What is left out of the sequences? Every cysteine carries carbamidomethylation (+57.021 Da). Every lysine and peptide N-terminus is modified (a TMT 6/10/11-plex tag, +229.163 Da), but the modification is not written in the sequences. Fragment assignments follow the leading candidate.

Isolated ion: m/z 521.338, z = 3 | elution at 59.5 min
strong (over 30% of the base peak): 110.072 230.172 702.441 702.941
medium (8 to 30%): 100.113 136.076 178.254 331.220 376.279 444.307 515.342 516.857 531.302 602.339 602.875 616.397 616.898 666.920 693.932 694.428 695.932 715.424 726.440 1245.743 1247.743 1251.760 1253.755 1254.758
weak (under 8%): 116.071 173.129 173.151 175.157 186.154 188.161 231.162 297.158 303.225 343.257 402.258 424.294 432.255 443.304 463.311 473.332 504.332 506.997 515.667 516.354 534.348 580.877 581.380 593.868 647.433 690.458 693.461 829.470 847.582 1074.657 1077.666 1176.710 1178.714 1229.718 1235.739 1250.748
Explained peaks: whole tag 230.172, a1 303.225, b1 331.220, y1 376.279, b2 402.258, y3²⁺ 424.294, p-NH3³⁺ 515.667, y5²⁺ 516.354, b3 531.302, y6²⁺ 580.877, y6²⁺ isotope 581.380, b7²⁺ 593.868, b4 602.339, y7²⁺ 616.397, y7²⁺ isotope 616.898, b5 715.424, b6 829.470, y3 847.582
Best candidate: TAEAINKK (prob. 99%)
Modified residues: only the fixed ones
Formula: C61[13C]12H127N14[15N]3O19
Monoisotopic mass: 1560.9808 Da
Explained intensity: 32%
Measured neutral mass: 1560.992 Da
Stretches of unproven order: none

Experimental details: Sample from Desulfitobacterium hafniense DCB-2. The sample: strain: DCB-2; material: cells; extract: OFF-Gel peptide fraction; fraction: 11. Digestion of the proteins employed trypsin. Acquisition details: instrument Orbitrap Fusion Lumos, fragmentation HCD.